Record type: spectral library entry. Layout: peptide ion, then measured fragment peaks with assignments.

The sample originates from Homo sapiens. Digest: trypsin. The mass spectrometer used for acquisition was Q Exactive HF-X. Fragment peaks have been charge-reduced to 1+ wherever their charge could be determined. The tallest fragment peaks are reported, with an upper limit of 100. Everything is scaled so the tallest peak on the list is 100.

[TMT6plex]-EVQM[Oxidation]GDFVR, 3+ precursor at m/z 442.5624
101.07 <17.9%>[immonium Q] 102.06 <6.6%>[immonium E] 110.07 <46.7%> 112.09 <5.7%>[immonium R-NH3] 113.07 <3.9%>
115.09 <3.8%> 116.07 <4.8%> 120.08 <38.4%>[immonium F] 133.04 <3.0%> 136.08 <10.1%>
139.05 <1.8%> 141.10 <3.0%> 142.10 <4.7%> 143.11 <1.8%> 157.11 <1.8%>[y1-H2O]
158.09 <11.2%>[y1-NH3] 167.08 <7.5%> 167.09 <7.5%> 173.15 <2.6%> 175.12 <59.7%>[y1]
175.16 <1.7%> 176.16 <2.0%> 178.07 <3.7%> 186.15 <1.7%> 188.16 <2.1%>
195.08 <13.7%> 206.64 <5.4%> 212.10 <2.1%> 215.02 <2.3%> 215.65 <4.0%>
219.15 <9.7%>[int. FV-CO] 224.10 <2.3%> 230.17 <43.9%>[intact tag] 235.11 <3.9%>[int. DF-CO] 239.10 <3.7%>
245.08 <2.1%> 247.15 <3.8%>[int. FV] 248.18 <9.7%> 257.16 <12.7%>[y2-NH3] 263.10 <3.9%>[int. DF]
274.19 <15.8%>[y2] 287.19 <4.0%> 320.12 <9.0%>[int. GDF] 331.22 <26.2%>[a1] 338.18 <3.6%>
338.68 <3.1%> 359.21 <100.0%>[b1] 367.13 <2.9%> 372.28 <4.3%> 376.28 <8.2%>
400.28 <14.1%> 404.23 <4.8%>[y3-NH3] 412.28 <4.6%> 418.24 <3.4%> 421.26 <53.5%>[y3]
430.29 <27.1%>[a2] 440.27 <5.6%>[b2-H2O] 451.27 <3.4%> 453.79 <3.1%> 457.30 <3.3%>
458.28 <85.5%>[b2] 473.33 <4.1%> 475.31 <41.2%> 485.37 <2.6%> 487.27 <2.5%>
513.36 <6.9%> 519.26 <1.8%>[y4-NH3] 532.38 <2.2%> 536.28 <14.8%>[y4] 558.35 <6.5%>[a3]
564.35 <3.2%> 569.31 <9.3%>[b3-NH3] 575.30 <2.1%>[y5-H2O] 586.34 <32.8%>[b3] 593.31 <41.3%>[y5]
603.29 <11.0%> 624.36 <3.4%> 649.32 <4.2%> 658.40 <2.9%> 659.32 <2.8%>
669.38 <5.9%>[b4-CH4SO] 676.34 <15.5%>[y6-CH4SO] 681.38 <5.7%> 698.41 <2.1%> 724.38 <1.9%>
731.37 <3.4%> 740.34 <2.6%>[y6] 752.42 <9.3%> 769.44 <4.9%> 778.40 <2.0%>
782.51 <1.8%> 787.38 <7.2%> 791.54 <4.4%> 824.40 <5.6%> 868.43 <3.0%>
1021.60 <5.2%> 1062.57 <2.3%> 1118.65 <4.8%> 1226.64 <2.5%> 1244.65 <6.4%>
Estimated confidence: 99%

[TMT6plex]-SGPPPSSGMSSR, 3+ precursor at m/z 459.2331
101.07 <1.7%> 102.06 <1.4%> 104.05 <2.3%>[immonium M] 110.07 <7.3%> 112.09 <4.7%>[immonium R-NH3]
115.09 <2.4%> 118.40 <1.2%> 119.24 <1.0%> 120.08 <1.2%> 133.09 <3.7%>
136.08 <3.4%> 140.08 <1.2%> 149.05 <30.0%> 157.13 <2.2%> 158.09 <5.1%>[y1-NH3]
158.14 <2.2%> 159.13 <1.2%> 159.28 <1.1%> 167.06 <56.2%> 167.08 <1.9%>
173.15 <2.7%> 175.12 <20.3%>[y1] 175.16 <1.3%> 176.16 <1.4%> 186.15 <1.9%>
188.16 <2.8%> 207.03 <1.1%> 209.01 <1.3%> 212.10 <1.3%> 214.55 <22.7%>
221.08 <33.7%> 225.04 <100.0%> 227.02 <7.8%> 229.17 <1.9%> 230.17 <38.2%>[intact tag]
236.14 <3.3%> 239.10 <74.4%> 245.13 <2.9%>[y2-NH3] 255.15 <6.9%> 272.17 <30.2%>
281.05 <8.0%> 285.01 <5.5%> 289.21 <2.2%>[a1] 295.10 <8.2%> 299.06 <60.0%>
301.24 <4.4%> 313.11 <2.3%> 313.24 <3.1%> 317.20 <4.3%>[b1] 344.29 <2.3%>
346.23 <3.8%>[a2] 349.18 <1.9%>[y3] 374.22 <93.3%>[b2] 376.28 <4.8%> 376.29 <1.7%>
386.26 <3.5%> 404.25 <1.2%> 431.28 <2.4%> 443.79 <2.5%> 444.30 <2.7%>
444.80 <2.7%> 471.28 <3.9%>[b3] 473.81 <3.1%> 482.93 <1.4%> 487.81 <3.4%>
488.31 <5.1%> 520.22 <1.2%>[y5-NH3] 537.25 <1.7%>[y5] 539.66 <1.3%> 578.84 <1.3%>
609.35 <1.5%> 624.28 <3.2%>[y6] 689.42 <2.2%> 711.31 <5.2%>[y7] 790.35 <5.5%>[y8-H2O]
808.36 <9.5%>[y8] 854.10 <1.4%> 930.16 <1.4%> 947.53 <1.2%> 1025.54 <1.3%>
1061.58 <1.6%> 1076.67 <11.5%> 1103.66 <8.2%> 1218.76 <8.6%> 1220.70 <5.5%>
Estimated confidence: 99%